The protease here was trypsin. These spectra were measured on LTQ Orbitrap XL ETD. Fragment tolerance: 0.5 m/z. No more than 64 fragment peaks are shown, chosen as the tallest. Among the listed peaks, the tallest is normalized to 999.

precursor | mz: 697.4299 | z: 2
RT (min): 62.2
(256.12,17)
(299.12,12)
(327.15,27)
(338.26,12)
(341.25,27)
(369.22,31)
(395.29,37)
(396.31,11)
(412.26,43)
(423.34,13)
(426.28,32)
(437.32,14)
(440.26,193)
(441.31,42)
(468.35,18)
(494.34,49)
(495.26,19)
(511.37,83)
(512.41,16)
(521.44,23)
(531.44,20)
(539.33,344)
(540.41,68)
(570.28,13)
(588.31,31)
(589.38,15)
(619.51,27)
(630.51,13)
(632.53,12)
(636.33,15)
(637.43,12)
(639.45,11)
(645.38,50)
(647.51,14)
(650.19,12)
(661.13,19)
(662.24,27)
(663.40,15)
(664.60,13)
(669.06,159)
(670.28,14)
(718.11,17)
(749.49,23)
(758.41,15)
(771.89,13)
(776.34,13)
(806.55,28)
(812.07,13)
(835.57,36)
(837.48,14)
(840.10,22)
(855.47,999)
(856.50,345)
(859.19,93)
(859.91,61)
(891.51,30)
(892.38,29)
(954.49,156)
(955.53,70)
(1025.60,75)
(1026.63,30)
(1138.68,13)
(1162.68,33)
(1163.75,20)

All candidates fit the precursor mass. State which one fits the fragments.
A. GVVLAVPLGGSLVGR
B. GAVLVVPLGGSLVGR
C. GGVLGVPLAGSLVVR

A, GVVLAVPLGGSLVGR. Matches among the b and y ions: 19 for A, 14 for B and 3 for C.

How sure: 99%
Fragment assignments:
y_5 531.44
y_6 588.31
y_7 645.38
y_9 855.47
y_10 954.49
y_11 1025.60
y_13++ 619.51
y_14++ 669.06
b_4 369.22
b_5 440.26
b_6 539.33
b_8 749.49
b_9 806.55
b_13 1162.68
y_4-H2O 426.28
b_6-H2O 521.44
a_4 341.25
a_5 412.26
a_6 511.37
a_10 835.57
b_5 isotope 441.31
b_6 isotope 540.41
y_6 isotope 589.38
y_9 isotope 856.50
y_10 isotope 955.53
y_11 isotope 1026.63
b_13 isotope 1163.75